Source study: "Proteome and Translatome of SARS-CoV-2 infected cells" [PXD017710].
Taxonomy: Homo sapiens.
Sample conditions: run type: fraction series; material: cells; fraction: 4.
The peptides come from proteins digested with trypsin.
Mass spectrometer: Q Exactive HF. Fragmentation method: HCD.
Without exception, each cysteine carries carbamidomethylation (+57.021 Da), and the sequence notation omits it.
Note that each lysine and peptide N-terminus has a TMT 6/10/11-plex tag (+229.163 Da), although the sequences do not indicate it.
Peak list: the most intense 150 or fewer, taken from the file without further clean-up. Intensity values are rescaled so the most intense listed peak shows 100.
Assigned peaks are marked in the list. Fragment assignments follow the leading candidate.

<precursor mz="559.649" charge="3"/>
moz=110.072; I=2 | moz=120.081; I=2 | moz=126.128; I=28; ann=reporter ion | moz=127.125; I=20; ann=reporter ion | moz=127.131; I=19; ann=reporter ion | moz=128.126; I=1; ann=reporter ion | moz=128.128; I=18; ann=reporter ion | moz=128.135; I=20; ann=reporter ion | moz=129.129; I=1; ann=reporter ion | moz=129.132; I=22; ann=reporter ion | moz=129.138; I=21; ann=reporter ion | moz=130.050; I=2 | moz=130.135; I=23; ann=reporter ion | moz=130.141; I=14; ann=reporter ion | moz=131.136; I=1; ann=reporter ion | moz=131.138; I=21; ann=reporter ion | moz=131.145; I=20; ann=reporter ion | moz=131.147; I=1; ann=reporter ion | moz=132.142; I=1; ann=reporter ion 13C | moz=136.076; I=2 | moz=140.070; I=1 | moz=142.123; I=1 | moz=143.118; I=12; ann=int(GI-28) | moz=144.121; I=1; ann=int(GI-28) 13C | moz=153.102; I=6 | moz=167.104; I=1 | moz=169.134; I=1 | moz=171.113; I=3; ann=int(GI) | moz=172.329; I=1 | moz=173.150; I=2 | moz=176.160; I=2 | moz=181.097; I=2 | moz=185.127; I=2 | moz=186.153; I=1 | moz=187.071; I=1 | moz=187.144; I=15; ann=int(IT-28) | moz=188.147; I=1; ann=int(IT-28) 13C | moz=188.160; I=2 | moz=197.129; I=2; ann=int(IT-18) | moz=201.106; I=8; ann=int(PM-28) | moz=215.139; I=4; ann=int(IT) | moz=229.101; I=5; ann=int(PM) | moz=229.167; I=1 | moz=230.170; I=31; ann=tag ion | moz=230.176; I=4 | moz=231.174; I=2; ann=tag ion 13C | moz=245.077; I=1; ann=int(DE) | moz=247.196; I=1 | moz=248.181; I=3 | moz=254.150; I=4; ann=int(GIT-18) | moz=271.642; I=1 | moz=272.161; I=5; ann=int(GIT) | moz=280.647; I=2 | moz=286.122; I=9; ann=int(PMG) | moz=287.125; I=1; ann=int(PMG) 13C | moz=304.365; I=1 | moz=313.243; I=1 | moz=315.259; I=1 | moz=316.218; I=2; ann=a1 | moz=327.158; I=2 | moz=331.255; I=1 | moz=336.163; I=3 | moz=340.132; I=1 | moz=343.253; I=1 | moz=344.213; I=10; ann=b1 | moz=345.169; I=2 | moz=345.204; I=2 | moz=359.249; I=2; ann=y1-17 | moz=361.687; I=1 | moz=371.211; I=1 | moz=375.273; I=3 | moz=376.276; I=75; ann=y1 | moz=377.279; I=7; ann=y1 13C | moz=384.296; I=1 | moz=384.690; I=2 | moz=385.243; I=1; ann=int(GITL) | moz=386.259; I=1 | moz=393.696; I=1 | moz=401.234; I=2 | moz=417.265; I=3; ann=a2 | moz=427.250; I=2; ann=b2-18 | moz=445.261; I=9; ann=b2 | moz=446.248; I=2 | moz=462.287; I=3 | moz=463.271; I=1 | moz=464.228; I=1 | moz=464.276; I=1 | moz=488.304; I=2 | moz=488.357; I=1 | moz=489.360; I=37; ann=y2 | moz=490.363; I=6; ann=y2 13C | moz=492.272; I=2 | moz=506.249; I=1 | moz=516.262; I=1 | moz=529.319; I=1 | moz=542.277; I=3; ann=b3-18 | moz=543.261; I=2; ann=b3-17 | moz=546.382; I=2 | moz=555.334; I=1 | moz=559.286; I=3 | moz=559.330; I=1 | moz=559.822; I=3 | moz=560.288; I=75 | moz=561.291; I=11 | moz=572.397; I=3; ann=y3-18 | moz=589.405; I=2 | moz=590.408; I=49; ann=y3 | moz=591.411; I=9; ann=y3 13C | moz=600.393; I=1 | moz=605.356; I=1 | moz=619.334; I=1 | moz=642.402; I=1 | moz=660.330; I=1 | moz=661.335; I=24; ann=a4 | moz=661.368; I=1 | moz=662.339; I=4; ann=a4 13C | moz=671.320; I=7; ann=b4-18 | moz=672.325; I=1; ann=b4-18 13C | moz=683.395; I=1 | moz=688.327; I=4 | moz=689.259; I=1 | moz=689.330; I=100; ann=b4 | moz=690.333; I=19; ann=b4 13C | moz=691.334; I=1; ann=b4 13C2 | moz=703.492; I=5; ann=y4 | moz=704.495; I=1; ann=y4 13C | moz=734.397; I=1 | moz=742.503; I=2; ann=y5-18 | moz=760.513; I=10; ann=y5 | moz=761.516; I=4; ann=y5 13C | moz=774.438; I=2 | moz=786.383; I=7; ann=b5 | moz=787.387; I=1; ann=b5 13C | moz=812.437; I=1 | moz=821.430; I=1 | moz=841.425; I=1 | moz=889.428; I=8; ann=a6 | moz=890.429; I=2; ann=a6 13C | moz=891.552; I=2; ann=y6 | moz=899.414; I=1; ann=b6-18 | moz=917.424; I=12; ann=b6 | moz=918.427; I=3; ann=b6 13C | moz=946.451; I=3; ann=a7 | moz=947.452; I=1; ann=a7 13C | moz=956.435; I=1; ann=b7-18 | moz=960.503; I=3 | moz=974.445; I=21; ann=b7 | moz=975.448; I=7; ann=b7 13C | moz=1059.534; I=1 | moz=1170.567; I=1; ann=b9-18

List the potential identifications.
NTDEPMGITLK
Assignment confidence: secure, 99%